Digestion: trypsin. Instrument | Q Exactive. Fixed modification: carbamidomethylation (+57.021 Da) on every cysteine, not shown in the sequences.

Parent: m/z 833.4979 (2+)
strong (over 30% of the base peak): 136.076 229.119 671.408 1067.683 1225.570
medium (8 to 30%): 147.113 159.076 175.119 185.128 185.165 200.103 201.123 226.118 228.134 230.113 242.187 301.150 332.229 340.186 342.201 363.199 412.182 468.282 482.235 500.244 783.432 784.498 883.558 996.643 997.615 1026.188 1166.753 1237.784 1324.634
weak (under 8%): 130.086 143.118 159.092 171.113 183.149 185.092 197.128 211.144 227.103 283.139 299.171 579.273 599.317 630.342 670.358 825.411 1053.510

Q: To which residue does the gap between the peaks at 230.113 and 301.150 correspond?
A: For a gap of 71.037, the match is alanine (A), with residue mass 71.037.

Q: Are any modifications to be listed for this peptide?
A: No, none to report.

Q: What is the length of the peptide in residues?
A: Length: 17 residues.

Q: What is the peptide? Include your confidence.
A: TGAAQAVALVLPELKGK [99%]

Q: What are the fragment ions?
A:
- 671.408: y6
- 1067.683: y10
- 230.113: b3
- 1166.753: y11
- 784.498: y7
- 1237.784: y12
- 500.244: b6
- 468.282: internal PELK
- 996.643: y9
- 412.182: b5-NH3
- 301.150: b4
- 883.558: y8
- 200.103: internal AQ
- 482.235: b6-H2O
- 185.128: internal AL
- 332.229: y3
- 783.432: b9
- 159.076: b2
- 340.186: internal LPE
- 147.113: y1
- 242.187: internal LK
- 171.113: internal AV
- 143.118: internal AV-CO
- 130.086: y1-NH3
- 299.171: internal QAV
- 599.317: b7
- 227.103: internal PE
- 211.144: internal LP
- 670.358: b8
- 283.139: b4-H2O
- 183.149: internal LP-CO

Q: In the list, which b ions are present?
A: b2, b3, b4, b6, b7, b8 and b9.

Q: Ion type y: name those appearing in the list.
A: y1, y3, y6, y7, y8, y9, y10, y11 and y12.

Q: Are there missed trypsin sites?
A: It contains 1, located after K15.